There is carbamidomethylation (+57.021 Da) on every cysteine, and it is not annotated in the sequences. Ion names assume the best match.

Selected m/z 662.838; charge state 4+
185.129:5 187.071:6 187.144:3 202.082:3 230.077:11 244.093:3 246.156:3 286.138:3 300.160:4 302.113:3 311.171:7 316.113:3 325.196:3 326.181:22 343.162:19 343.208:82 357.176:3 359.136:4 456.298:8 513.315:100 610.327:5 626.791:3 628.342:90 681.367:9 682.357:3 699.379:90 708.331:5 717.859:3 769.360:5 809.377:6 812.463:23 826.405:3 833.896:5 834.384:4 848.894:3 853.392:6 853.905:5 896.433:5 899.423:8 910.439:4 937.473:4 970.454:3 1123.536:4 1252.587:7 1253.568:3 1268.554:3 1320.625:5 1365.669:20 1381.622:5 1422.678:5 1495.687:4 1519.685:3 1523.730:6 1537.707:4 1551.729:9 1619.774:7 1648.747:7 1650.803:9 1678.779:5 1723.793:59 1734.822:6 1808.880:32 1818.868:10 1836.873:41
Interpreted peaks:
246.156 y2
343.208 y3
456.298 y4
513.315 y5
628.342 y6
699.379 y7
812.463 y8
230.077 b2
343.162 b3
708.331 b6
809.377 b7
937.473 b8
1123.536 b10
1252.587 b11
626.791 b11 2+
1365.669 b12
1551.729 b13
833.896 b14 2+
1723.793 b15
1836.873 b16
325.196 y3-H2O
326.181 y3-NH3
610.327 y6-H2O
681.367 y7-H2O
682.357 y7-NH3
1648.747 b14-H2O
853.392 b15-H2O 2+
1818.868 b16-H2O
202.082 a2
1808.880 a16
185.129 internal-LA
187.071 internal-GE
244.093 internal-ADG
286.138 internal-DGL
302.113 internal-WD
316.113 internal-GEE
357.176 internal-LADG
359.136 internal-WDG
First choice: NDLLDHTKGEELWDGLLADGIPAR
Certainty: 99%
Formula: C116H182N32O39; Calculated monoisotopic mass: 2647.3242 Da; Matched intensity: 86%; Bonds covered: 18 of 23; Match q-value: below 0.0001; From protein: Chalcone isomerase domain-containing protein (SMACR_03921, A0A8S8ZZH1); Protein positions: 228-251; Residues whose order the peaks leave open: N1-D2, L4-H6, G9-E10, A23-R24

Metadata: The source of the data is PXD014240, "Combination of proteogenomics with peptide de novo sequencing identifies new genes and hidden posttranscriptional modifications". Taxon: Sordaria macrospora. Recorded for this sample: strain: R19027 (wild type); genotype: wild type; genome: PRJNA391581; material: mycelium; time: 7 days; medium: BMM liquid medium; method: trypsin digestion, pH 8. Enzymatic digestion was performed using trypsin.